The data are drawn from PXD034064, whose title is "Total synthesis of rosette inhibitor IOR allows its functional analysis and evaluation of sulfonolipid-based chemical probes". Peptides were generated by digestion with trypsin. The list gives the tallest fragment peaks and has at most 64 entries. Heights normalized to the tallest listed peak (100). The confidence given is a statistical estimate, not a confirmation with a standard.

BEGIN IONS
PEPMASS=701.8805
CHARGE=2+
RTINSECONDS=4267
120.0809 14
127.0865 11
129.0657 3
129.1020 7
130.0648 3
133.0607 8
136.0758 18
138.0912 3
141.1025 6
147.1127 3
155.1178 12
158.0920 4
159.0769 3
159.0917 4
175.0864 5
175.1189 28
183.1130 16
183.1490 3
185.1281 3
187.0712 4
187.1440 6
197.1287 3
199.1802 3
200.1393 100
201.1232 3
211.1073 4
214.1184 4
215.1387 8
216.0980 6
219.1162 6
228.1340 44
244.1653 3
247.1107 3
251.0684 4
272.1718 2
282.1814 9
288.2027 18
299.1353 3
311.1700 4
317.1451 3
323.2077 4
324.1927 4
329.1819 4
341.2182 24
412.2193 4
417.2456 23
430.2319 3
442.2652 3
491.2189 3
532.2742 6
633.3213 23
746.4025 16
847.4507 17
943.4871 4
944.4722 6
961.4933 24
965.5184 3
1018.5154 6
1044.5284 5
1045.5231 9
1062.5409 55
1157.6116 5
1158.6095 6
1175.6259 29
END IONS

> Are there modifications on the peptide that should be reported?
None to report.

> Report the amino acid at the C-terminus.
Arginine, symbol R.

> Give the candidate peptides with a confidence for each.
NLLTNTITDELR
Conf.: 99%

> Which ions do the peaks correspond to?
{"200.1393": "a2", "1062.5409": "y9", "228.1340": "b2", "1175.6259": "y10", "175.1189": "y1", "961.4933": "y8", "341.2182": "b3", "633.3213": "y5", "417.2456": "y3", "288.2027": "y2", "847.4507": "y7", "746.4025": "y6", "1045.5231": "y9-NH3", "215.1387": "LT internal", "944.4722": "y8-NH3", "532.2742": "y4", "1158.6095": "y10-NH3", "187.1440": "LT-CO internal", "216.0980": "TN internal", "1044.5284": "y9-H2O", "1157.6116": "y10-H2O", "323.2077": "b3-H2O", "158.0920": "y1-NH3", "211.1073": "b2-NH3", "324.1927": "b3-NH3", "329.1819": "LTN internal", "311.1700": "LTN-H2O internal", "943.4871": "y8-H2O", "197.1287": "LT-H2O internal", "317.1451": "TNT internal", "299.1353": "TNT-H2O internal", "430.2319": "LTNT internal", "442.2652": "b4"}